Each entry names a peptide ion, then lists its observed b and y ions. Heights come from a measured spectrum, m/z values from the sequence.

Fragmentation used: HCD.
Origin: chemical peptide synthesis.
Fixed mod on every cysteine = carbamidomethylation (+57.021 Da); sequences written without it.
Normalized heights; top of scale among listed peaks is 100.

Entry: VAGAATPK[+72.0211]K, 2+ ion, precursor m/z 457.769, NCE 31
147.113	6	y1
171.113	62	b2
228.134	29	b3
273.168	2	y4++
299.171	8	b4
308.687	1	y5++
347.229	5	y2
370.208	3	b5
372.716	1	y7++
408.235	1	y8++
444.282	85	y3
471.256	1	b6
545.329	23	y4
568.309	1	b7
616.366	27	y5
687.404	11	y6
744.425	100	y7
768.425	1	b8
815.462	41	y8

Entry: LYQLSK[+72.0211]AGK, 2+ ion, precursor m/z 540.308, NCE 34
147.113	17	y1
204.134	24	y2
275.171	41	y3
277.155	32	b2
281.663	4	y5++
402.235	3	y7++
405.213	21	b3
475.287	30	y4
483.766	2	y8++
562.320	84	y5
675.404	100	y6
803.462	92	y7
966.525	35	y8

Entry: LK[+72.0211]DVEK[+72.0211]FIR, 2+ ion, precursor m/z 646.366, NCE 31
175.119	22	y1
288.203	9	y2
314.207	23	b2
329.176	1	b5++
429.234	20	b3
435.271	11	y3
528.303	1	b4
559.311	1	b8++
589.824	13	y8++
635.388	21	y4
657.345	1	b5
764.430	17	y5
863.499	25	y6
978.525	100	y7
1178.642	13	y8

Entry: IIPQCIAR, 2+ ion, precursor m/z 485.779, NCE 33
175.119	15	y1
227.175	7	b2
246.156	3	y2
324.168	1	y5++
359.240	5	y3
372.695	62	y6++
429.237	1	y7++
519.271	33	y4
647.329	26	y5
744.382	100	y6
857.466	1	y7

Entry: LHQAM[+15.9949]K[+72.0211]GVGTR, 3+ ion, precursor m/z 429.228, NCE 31
175.119	25	y1
190.108	1	b3++
216.632	3	y4++
225.627	2	b4++
245.143	2	y5++
251.150	31	b2
276.167	7	y2
299.144	3	b5++
333.188	99	y3
345.201	11	y6++
379.209	23	b3
399.202	10	b6++
418.718	5	y7++
427.713	11	b7++
432.257	50	y4
450.246	29	b4
454.237	4	y8++
489.278	100	y5
505.758	1	b9++
518.266	1	y9++
586.796	1	y10++
597.281	22	b5
689.394	26	y6
797.397	3	b6
836.429	1	y7
854.419	13	b7
907.467	1	y8
953.487	1	b8
1035.525	1	y9

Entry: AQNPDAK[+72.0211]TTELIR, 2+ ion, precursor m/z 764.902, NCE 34
175.119	56	y1
200.103	45	b2
288.203	22	y2
314.146	12	b3
401.287	6	y3
608.333	34	y10++
631.377	18	y5
732.425	38	y6
932.541	27	y7
1003.578	43	y8
1118.605	22	y9
1215.658	100	y10
1329.701	34	y11

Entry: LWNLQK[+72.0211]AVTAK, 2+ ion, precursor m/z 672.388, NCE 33
147.113	35	y1
218.150	12	y2
300.171	51	b2
319.198	36	y3
414.214	28	b3
418.266	26	y4
489.303	25	y5
689.419	44	y6
817.478	37	y7
930.562	37	y8
1044.605	100	y9

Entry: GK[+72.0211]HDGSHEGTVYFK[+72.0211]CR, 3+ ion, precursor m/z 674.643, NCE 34
175.119	100	y1
258.145	51	b2
395.204	42	b3
396.175	88	b7++
460.696	95	b8++
489.207	67	b9++
510.231	18	b4
539.731	74	b10++
589.265	45	b11++
654.284	18	b6
791.343	29	b7
920.386	27	b8
1102.535	78	y8

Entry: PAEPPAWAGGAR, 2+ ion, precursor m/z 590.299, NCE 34
169.097	50	b2
175.119	15	y1
246.156	1	y2
298.140	27	b3
303.178	1	y3
360.199	6	y4
393.206	26	y8++
395.193	6	b4
431.236	15	y5
441.733	88	y9++
617.315	17	y6
688.353	15	y7
785.405	57	y8
820.399	1	b8
877.420	1	b9
882.458	100	y9
934.442	1	b10
1011.501	16	y10
1082.538	16	y11

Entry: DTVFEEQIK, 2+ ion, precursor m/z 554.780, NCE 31
147.113	58	y1
217.082	70	b2
259.153	3	y4++
260.197	15	y2
316.150	18	b3
388.255	10	y3
397.208	2	y6++
446.742	7	y7++
463.219	1	b4
517.298	21	y4
646.341	68	y5
793.409	100	y6
892.477	35	y7
993.525	4	y8

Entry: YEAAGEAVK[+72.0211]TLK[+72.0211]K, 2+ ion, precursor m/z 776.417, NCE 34
147.113	49	y1
293.113	14	b2
347.229	100	y2
364.150	6	b3
460.313	19	y3
561.361	5	y4
761.477	9	y5
931.582	7	y7
1117.646	7	y9

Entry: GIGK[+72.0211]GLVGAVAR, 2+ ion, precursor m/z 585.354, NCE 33
171.113	17	b2
175.119	20	y1
228.134	7	b3
246.156	4	y2
345.224	3	y3
413.245	1	b9++
416.262	4	y4
428.250	7	b4
471.790	2	y9++
473.283	42	y5
485.272	2	b5
500.301	2	y10++
572.352	38	y6
598.356	2	b6
685.436	14	y7
742.457	100	y8
942.573	8	y9
999.595	37	y10

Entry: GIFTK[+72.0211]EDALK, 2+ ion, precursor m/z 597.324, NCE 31
147.113	72	y1
171.113	61	b2
260.197	22	y2
288.155	1	y5++
310.176	6	b5++
318.181	15	b3
388.213	3	y6++
419.229	15	b4
438.737	21	y7++
446.261	22	y4
512.271	48	y8++
568.814	1	y9++
575.304	53	y5
748.388	2	b6
775.420	72	y6
863.415	1	b7
876.467	100	y7
1023.536	90	y8
1047.536	2	b9